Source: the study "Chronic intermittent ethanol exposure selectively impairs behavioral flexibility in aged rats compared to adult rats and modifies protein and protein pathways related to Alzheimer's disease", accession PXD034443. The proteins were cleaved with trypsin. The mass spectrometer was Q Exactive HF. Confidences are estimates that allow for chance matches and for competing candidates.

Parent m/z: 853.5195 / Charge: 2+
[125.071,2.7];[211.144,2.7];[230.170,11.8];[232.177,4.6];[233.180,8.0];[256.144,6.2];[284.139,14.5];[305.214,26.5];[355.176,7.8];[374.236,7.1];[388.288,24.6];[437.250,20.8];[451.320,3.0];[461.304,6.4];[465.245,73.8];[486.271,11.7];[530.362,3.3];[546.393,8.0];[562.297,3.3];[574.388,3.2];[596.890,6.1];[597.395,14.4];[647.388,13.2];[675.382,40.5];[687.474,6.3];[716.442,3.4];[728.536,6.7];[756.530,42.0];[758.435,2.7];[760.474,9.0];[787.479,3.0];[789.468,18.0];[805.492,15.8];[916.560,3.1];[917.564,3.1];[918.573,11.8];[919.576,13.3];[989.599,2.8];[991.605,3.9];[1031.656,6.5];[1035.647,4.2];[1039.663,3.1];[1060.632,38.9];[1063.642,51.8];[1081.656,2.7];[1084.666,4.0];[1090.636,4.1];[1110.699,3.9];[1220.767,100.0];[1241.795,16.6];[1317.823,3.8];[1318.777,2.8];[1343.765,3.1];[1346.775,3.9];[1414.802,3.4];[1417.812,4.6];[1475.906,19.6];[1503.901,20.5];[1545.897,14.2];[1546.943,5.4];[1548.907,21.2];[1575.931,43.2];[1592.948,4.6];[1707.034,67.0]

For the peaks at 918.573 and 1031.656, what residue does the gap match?
The gap is 113.083, which matches leucine or isoleucine (L/I), residue mass 113.084.

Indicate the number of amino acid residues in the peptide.
Peptide length = 9 residues.

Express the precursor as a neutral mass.
Taking the proton mass 1.00728 off the m/z and then multiplying by 2 gives 1705.024 Da.

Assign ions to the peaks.
y4 (486.271), y5 +K[TMTpro] (918.573), y6 +L (1031.656), y8 +PL (1241.795), b1 +[TMTpro]-C[Carbamidomethyl] (465.245), b2 +P (562.297), b3 +L (675.382), b5 +LK[TMTpro] (1220.767), b6 +P (1317.823), b7 +W (1503.901), a1 (437.250), a3 (647.388), a7 (1475.906), internal PWA (355.176), internal K[TMTpro]PW (716.442), internal PLLK[TMTpro] (756.530), internal K[TMTpro]PWA (787.479), internal PLLK[TMTpro]PW (1039.663), tag ion (305.214), y5 isotope (919.576)

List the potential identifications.
[TMTpro]-C[Carbamidomethyl]PLLK[TMTpro]PWAL (99%)

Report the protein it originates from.
Fructose-bisphosphate aldolase A (Aldoa, P05065), residues 290 to 298 (shared; other genes: 1).

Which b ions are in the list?
b1, b2, b3, b5, b6 and b7.

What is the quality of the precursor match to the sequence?
theoretical_mz=853.5196; error=-0.1 ppm.